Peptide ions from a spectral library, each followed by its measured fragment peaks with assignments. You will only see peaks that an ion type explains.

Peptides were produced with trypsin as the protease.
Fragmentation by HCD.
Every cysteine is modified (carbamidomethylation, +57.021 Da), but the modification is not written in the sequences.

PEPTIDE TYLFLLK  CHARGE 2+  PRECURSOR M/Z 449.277
120.081	31	imm(F)
129.102	30	y1-18
130.086	8	y1-17
136.076	29	imm(Y)
147.113	19	y1
233.165	8	int. LF-28
237.124	100	a2
260.197	16	y2
261.160	21	int. LF
265.119	16	b2
373.281	8	y3
374.244	19	int. LFL
520.350	21	y4
633.438	37	y5
Probability: 99%